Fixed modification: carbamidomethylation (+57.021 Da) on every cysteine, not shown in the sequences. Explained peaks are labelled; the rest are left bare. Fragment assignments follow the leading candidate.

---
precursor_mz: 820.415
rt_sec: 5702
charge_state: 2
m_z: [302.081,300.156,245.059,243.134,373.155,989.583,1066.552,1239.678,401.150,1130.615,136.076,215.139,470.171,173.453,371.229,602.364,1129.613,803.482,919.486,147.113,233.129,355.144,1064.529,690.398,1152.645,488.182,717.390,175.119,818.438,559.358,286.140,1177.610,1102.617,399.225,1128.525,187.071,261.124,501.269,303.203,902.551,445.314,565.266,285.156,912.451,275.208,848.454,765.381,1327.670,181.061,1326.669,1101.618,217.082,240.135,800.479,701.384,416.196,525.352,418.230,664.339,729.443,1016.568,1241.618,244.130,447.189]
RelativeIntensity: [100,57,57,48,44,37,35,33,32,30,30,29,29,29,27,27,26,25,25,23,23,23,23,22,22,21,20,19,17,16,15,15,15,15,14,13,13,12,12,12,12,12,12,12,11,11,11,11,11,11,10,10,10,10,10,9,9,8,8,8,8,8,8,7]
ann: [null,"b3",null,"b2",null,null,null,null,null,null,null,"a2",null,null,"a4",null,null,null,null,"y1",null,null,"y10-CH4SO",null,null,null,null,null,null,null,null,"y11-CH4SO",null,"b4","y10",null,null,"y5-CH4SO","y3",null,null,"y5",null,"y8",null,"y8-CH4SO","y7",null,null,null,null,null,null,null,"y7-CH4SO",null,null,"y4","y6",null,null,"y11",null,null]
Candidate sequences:
1) IEGVLSEFTVM(ox)DGVK - high
Modified residues: oxidation on M11; Formula: C72H118N16O25S; Monoisotopic mass: 1638.8175 Da; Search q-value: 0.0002; Protein: DNA-directed RNA polymerase subunit alpha (rpoA, Q8RE44); Precursor neutral mass: 1638.815 Da
Another precursor seems to contribute: GRVVIFGAGTGNPYFTTDTAAALR (3+, m/z 819.10): 175.119 -> y1; 525.352 -> b5; 602.364 -> y6; 717.390 -> y7; 729.443 -> b7; 800.479 -> b8; 818.438 -> y8; 919.486 -> y9; 1066.552 -> y10; 1129.613 -> b12; 1326.669 -> y12

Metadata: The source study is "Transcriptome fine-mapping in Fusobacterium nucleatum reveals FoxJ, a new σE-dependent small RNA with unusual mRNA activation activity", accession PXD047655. Sample species: Fusobacterium nucleatum subsp. nucleatum ATCC 23726. The sample: strain: ATCC 23726; material: cells; genome: NZ_CP028109.1. Protease used: trypsin. The fragmentation method was HCD, and the measurements were made on Orbitrap Fusion.